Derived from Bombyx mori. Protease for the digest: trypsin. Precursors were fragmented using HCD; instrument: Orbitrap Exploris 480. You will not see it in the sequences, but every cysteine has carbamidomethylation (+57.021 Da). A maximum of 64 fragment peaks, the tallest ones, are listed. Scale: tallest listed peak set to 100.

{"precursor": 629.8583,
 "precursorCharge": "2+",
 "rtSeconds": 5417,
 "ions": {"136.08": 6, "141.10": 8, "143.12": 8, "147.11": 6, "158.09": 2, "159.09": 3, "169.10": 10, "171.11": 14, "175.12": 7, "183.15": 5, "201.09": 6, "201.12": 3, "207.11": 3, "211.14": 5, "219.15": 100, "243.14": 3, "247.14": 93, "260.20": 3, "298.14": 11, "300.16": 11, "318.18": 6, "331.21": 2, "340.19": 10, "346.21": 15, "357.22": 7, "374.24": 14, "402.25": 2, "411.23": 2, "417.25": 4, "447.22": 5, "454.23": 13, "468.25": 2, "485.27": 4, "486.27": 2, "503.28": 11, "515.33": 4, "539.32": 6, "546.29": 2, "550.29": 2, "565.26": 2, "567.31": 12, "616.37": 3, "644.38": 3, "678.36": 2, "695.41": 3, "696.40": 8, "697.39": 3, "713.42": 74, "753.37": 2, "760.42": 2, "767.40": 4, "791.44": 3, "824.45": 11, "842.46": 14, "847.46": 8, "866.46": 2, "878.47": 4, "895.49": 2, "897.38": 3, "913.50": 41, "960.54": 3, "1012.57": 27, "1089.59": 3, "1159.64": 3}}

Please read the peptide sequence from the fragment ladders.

The neutral mass of the precursor (m/z 629.8583, 2+) is 1257.702 Da.

y series, reading in from the C-terminus, initial value water plus a proton (19.018):
y1 147.11: +128.09 = K
y2 260.20: +113.09 = L/I
y3 374.24: +114.04 = N
y4 503.28: +129.04 = E
y5 616.37: +113.09 = L/I
y6 713.42: +97.05 = P
y7 842.46: +129.04 = E
y8 913.50: +71.04 = A
y9 1012.57: +99.07 = V
y10 1159.64: +147.07 = F
MH+ exceeds the last y ion by 99.07, corresponding to V

With a proton (1.007) as the starting point, the b ladder from the N-terminus reads:
b2 247.14: +246.13 = a gap consistent with F + V
b3 346.21: +99.07 = V
b4 417.25: +71.04 = A

The peptide that matches is VFVAEPLENLK, with a calculated mass of 1257.697 Da. The steps do not tell L from I, so the letters chosen there are not shown by the ladders.

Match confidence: confident
Ion assignments:
mz,ion
219.15,a2
247.14,b2
713.42,y6
913.50,y8
1012.57,y9
346.21,b3
842.46,y7
171.11,int VA
374.24,y3
454.23,int PLEN
567.31,int PLENL
824.45,y7-18
503.28,y4
300.16,int VAE
298.14,int AEP
340.19,int EPL
143.12,int VA-28
696.40,y6-17
201.09,int AE
318.18,int FVA
147.11,y1
183.15,int PL-28
211.14,int PL
447.22,int FVAE
485.27,y4-18
417.25,b4
616.37,y5
1159.64,y10
260.20,y2
695.41,y6-18
243.14,int LE
411.23,int AEPL
895.49,y8-18
Likely co-fragmented peptide: FKGNYGDDISFELAGVR, 3+, precursor 629.98. Ions: y1 175.12, y3 331.21, y4 402.25, y5 515.33, y6 644.38, y7 791.44, y8 878.47